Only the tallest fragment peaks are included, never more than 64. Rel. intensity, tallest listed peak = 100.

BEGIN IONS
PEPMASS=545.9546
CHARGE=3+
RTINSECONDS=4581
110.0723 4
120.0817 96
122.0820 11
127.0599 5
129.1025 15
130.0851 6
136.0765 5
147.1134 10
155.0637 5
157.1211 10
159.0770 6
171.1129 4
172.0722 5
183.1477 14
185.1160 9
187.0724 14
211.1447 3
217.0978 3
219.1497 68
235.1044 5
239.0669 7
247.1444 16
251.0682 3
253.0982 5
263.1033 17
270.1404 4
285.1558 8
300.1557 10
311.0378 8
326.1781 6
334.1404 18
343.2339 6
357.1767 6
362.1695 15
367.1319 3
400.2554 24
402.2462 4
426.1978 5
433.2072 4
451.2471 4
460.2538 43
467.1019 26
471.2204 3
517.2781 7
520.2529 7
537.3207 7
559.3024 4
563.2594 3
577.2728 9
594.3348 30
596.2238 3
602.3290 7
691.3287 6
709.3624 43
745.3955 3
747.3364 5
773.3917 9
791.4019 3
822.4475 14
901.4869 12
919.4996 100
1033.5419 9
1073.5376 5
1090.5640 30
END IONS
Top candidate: VFDALGNPIDGHGPVK
ID confidence: firm
Molecular formula: C74H114N20O22; Calculated mass: 1634.8417 Da; Error: +0.2 ppm; Bond coverage: 12 of 15; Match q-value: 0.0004
What each peak is:
110.0723	Imm-H
120.0817	Imm-F
129.1025	y1-H2O
130.0851	y1-NH3
147.1134	y1
159.0770	int DA-CO
171.1129	int LG
172.0722	int GN
183.1477	int PI-CO
187.0724	int DA
211.1447	int PI
219.1497	a2
247.1444	b2
263.1033	int FD
285.1558	int LGN
300.1557	int DAL
334.1404	int FDA
343.2339	y3
357.1767	int DALG
362.1695	b3
400.2554	y4
433.2072	b4
451.2471	y9-H2O++
460.2538	y9++
517.2781	y10++
520.2529	int PIDGH
577.2728	int PIDGHG
594.3348	y6
602.3290	y12++
709.3624	y7
822.4475	y8
901.4869	y9-H2O
919.4996	y9
1033.5419	y10
1073.5376	y11-NH3
1090.5640	y11

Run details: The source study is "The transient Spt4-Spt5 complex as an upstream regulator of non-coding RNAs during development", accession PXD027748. The sample material stems from Paramecium tetraurelia. The sample: material: whole-cell extract; time: beginning of sexual cycle (meiosis); medium: WGP medium, then starved; extract: anti-FLAG immunoprecipitate. Proteolysis: trypsin. Instrument = Q Exactive.